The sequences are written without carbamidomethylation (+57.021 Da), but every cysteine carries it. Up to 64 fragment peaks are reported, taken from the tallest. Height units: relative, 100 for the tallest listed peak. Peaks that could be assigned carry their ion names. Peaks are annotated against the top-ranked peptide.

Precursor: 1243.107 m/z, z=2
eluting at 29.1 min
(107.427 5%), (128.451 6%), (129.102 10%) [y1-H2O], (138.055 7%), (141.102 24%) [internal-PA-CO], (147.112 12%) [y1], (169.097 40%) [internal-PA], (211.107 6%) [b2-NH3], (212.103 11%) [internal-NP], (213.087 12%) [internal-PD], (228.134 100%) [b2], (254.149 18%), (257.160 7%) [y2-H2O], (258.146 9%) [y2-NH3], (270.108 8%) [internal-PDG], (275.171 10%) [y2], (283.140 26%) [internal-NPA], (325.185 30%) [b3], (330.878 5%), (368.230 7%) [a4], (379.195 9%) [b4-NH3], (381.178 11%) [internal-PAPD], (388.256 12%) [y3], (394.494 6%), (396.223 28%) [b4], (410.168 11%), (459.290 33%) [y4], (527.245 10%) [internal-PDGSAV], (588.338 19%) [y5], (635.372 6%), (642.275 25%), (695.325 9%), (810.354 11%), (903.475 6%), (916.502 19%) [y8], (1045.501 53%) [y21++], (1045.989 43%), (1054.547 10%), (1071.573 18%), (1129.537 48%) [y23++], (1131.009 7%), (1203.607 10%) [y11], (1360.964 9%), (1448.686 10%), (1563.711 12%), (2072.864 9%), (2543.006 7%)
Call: LNPAPDGSAVN[Deamidated]GTSSAETNLEALQK (very likely)
Modified residues: deamidation on N11 | Chemical formula: C103H169N29O42 | Calculated mass: 2484.1980 Da | Organism: Homo sapiens | Neutral mass: 2484.199 Da | Order not shown by the fragments: L1-N2, P5-S14, S15-E17, T18-L20

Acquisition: Sample: Homo sapiens. Sample conditions: run type: fraction series; material: post-mortem brain tissue; clinical group: dementia; fraction: ERLIC fraction 14. The experiment used HCD for fragmentation.